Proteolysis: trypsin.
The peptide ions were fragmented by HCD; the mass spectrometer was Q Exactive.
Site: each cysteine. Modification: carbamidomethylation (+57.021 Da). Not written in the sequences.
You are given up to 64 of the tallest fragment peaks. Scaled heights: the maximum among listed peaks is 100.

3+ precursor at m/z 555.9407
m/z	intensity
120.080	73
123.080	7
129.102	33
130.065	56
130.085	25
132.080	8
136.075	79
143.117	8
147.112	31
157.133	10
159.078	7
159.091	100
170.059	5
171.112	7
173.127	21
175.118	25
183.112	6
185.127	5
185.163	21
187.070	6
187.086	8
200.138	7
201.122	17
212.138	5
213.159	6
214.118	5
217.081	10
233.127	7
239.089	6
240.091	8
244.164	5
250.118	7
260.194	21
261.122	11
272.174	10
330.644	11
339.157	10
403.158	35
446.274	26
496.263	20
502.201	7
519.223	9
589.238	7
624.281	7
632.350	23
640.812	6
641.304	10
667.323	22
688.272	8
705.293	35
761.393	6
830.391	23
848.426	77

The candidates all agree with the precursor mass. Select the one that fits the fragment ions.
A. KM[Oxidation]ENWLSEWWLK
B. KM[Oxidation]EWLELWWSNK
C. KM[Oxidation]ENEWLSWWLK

Result: A, KM[Oxidation]ENWLSEWWLK. b and y ions matched: 8 for A, 1 for B and 5 for C.

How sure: very high, 99%
Peak identities: 147.112 (y(1) +K), 260.194 (y(2) +L), 446.274 (y(3) +W), 632.350 (y(4) +W), 761.393 (y(5) +E), 848.426 (y(6) +S), 519.223 (b(4)), 705.293 (b(5) +W), 129.102 (y(1)-H2O), 130.085 (y(1)-NH3), 212.138 (b(2)-CH4SO), 502.201 (b(4)-NH3), 641.304 (b(5)-CH4SO), 688.272 (b(5)-NH3), 403.158 (int. SEW), 589.238 (int. SEWW), 159.091 (imm(W))